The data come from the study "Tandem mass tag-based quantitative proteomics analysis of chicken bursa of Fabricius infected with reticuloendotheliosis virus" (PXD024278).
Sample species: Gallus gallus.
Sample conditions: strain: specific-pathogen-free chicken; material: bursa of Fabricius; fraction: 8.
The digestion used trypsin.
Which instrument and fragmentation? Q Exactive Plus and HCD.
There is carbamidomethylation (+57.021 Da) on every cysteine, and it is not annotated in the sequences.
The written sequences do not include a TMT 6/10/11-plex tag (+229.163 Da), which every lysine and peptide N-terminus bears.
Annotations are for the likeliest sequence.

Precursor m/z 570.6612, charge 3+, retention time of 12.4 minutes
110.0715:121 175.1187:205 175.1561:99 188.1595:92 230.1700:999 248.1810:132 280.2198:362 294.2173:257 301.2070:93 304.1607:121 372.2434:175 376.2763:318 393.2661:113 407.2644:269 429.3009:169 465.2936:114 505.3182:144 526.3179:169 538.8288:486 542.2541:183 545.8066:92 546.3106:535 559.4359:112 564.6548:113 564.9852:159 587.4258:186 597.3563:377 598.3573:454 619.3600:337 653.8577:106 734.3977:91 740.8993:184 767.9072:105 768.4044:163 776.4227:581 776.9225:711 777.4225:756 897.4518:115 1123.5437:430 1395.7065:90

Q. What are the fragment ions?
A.
y1 376.2763
y2 505.3182
y3 619.3600
y5 897.4518
y7 1123.5437
b1 587.4258
b1²⁺ 294.2173
b3²⁺ 407.2644
b5²⁺ 546.3106
a1 559.4359
parent-H2O³⁺ 564.6548
parent-NH3³⁺ 564.9852
whole tag 230.1700

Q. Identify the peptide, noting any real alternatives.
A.
  KPEYDNEK (prob. 99%)

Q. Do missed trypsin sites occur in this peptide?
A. None were missed.

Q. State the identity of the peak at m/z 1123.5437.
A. That's y7 at m/z 1123.5437, in other words the last 7 residues (PEYDNEK), charge 1+.

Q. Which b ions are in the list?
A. b1, b3 and b5.